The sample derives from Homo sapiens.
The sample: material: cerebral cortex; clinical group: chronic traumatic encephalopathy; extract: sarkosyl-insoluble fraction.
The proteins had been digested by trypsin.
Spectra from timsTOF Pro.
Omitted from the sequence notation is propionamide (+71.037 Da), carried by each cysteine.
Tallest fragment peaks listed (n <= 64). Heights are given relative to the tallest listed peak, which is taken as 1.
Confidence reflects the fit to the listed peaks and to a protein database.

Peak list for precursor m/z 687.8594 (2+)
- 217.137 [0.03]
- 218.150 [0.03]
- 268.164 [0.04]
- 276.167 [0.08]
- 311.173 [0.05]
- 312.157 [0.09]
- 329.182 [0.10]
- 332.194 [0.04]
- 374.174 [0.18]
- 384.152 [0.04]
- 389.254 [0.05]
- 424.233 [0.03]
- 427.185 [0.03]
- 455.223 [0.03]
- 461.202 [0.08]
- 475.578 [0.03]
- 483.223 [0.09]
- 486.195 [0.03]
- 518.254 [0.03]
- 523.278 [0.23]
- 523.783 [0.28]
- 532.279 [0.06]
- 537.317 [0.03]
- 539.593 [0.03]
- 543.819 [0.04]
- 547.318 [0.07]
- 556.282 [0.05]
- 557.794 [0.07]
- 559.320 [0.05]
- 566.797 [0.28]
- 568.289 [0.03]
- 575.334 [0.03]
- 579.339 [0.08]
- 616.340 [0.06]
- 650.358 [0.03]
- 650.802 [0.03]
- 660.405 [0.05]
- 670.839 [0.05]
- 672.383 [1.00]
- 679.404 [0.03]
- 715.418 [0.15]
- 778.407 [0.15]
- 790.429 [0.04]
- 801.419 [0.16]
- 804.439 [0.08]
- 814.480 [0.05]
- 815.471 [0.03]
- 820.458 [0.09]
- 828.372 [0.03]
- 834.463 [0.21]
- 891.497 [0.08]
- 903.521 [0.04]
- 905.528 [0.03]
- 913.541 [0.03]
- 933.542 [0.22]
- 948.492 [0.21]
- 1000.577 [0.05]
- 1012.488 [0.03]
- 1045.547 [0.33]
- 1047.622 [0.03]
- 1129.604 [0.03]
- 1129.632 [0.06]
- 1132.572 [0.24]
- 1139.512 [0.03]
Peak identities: y2 +TR 276.167 | y3 +I 389.254 | y4 +W 575.334 | y5 +P 672.383 | y6 +E 801.419 | y7 +F 948.492 | y8 +P 1045.547 | y8(2+) 523.278 | y9 +S 1132.572 | y9(2+) 566.797 | y9-H2O(2+) 557.794 | b3-H2O 312.157 | b5-H2O 556.282 | int PFE 374.174 | int SPFE 461.202 | y8(2+)+i 523.783
Peptide: EISPFEPWITR
How sure: 99%
Modified residues: none | Elemental formula: C65H95N15O18 | Error: +4.6 ppm | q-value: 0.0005 | Protein's organism: Homo sapiens